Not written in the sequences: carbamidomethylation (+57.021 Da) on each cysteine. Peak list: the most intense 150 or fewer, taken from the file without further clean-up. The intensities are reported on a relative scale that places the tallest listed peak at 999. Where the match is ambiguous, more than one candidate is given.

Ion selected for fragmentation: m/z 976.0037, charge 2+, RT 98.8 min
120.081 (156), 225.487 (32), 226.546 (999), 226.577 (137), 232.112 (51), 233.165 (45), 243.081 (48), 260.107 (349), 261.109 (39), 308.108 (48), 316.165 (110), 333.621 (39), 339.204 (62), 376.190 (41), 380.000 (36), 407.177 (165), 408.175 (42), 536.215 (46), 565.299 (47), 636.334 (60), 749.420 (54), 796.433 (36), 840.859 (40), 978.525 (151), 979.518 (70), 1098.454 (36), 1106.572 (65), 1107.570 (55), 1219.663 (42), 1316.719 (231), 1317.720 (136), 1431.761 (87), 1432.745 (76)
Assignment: VCFIDPLQGTALAEFAAK [confident]
Elemental formula: C89H139N21O26S
Matched intensity: 52%
Bond coverage: 10 of 17
Measured neutral mass: 1949.993 Da
Order taken from the database: V1-C2, G9-A11, E14-K18
Fragment ions:
260.11 b2
1316.72 y13
407.18 b3
120.08 imm F
978.53 y10
1317.72 y13 isotope
1431.76 y14
1106.57 y11
339.20 internal-PLQ
636.33 y6
1107.57 y11 isotope
749.42 y7
232.11 a2
308.11 internal-CF
565.30 y5
536.22 internal-CFID
1219.66 y12
376.19 internal-FID
261.11 b2 isotope

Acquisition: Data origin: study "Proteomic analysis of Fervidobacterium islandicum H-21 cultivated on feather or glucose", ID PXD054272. Species: Fervidobacterium islandicum. Bead-beating protein extraction, short SDS-PAGE migration, single-band excision, cysteine alkylation, trypsin digestion; data-dependent LC-MS/MS on an Orbitrap Exploris 480; spectral-count quantification. Sample conditions: strain: H-21; genome: CP126499. Digestion enzyme: trypsin. The peptides were measured on Orbitrap Exploris 480.